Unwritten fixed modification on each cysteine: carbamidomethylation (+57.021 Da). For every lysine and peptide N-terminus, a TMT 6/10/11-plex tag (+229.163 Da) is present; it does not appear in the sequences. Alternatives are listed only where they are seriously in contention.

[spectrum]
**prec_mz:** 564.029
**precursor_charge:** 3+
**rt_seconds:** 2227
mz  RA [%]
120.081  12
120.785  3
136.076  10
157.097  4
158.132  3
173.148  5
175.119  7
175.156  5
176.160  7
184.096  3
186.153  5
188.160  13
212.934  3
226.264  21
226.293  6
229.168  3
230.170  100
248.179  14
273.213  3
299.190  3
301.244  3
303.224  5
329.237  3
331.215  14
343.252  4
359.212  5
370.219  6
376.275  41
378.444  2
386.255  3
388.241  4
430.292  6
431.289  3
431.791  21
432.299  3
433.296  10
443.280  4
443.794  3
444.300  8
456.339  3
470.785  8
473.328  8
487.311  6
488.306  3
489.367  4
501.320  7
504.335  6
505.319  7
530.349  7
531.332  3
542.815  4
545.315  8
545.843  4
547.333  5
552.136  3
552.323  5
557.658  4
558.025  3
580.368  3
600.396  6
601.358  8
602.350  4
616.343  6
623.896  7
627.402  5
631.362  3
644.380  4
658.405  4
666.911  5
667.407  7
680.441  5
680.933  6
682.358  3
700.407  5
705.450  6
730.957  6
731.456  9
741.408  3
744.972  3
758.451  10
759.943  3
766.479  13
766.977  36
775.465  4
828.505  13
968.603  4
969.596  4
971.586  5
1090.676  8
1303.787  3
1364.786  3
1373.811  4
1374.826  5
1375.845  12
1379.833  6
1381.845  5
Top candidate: TIGVIDKEK - almost certain, 99%
Elemental formula: C68[13C]12H139N14[15N]3O21; Theoretical neutral mass: 1689.0645 Da; Share of listed intensity explained: 36%; Cleavages seen: 7 of 8
Ions assigned: intact tag 230.170 | a1 303.224 | b1 331.215 | y1 376.275 | y3^2 431.791 | b2 444.300 | a3 473.328 | y2-H2O 487.311 | b3 501.320 | y2 505.319 | y5^2 545.843 | precursor-H2O^3 558.025 | b4 600.396 | y7^2 623.896 | y8^2 680.441 | b6 828.505 | y5 1090.676

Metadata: Organism: Homo sapiens. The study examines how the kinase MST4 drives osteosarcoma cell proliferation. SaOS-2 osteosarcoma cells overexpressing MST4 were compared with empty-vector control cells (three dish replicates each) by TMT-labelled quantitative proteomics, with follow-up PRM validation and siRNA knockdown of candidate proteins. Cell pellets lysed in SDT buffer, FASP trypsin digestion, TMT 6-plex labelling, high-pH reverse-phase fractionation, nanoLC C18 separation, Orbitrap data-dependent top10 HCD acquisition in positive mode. Sample conditions: strain: SaOS-2; material: osteosarcoma cells; tmt mix: MST4 overexpression and empty vector control, three replicates each. The peptides come from proteins digested with trypsin. Fragmentation: HCD; instrument: Orbitrap Fusion.